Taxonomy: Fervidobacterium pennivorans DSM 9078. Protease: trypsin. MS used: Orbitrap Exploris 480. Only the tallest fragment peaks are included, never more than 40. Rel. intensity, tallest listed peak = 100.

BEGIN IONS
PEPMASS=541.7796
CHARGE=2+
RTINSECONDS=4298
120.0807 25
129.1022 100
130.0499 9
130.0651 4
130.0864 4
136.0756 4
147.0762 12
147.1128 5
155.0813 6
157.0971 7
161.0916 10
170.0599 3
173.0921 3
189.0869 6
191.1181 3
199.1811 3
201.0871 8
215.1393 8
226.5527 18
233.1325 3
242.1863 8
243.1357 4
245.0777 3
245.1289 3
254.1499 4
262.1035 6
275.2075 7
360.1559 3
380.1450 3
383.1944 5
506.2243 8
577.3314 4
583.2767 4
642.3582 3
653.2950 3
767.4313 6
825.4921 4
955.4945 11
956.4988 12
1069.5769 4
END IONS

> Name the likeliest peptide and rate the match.
TSIKFPFDQ, probability 99%

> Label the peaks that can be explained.
- imm(F), 120.0807
- y1-NH3, 130.0499
- y1, 147.0762
- a2, 161.0916
- b2, 189.0869
- y2-NH3, 245.0777
- y2, 262.1035
- internal PFD, 360.1559
- y4, 506.2243
- b5, 577.3314
- y5, 653.2950

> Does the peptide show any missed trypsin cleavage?
Missed cleavages: 1; C-terminal to K4.

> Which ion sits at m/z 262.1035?
mz=262.1035; ion=y2; description=the last 2 residues (DQ), charge 1+

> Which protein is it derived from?
ABC-type dipeptide transport system, periplasmic component (Ferpe_1462, H9UDD8), residues 577 to 585.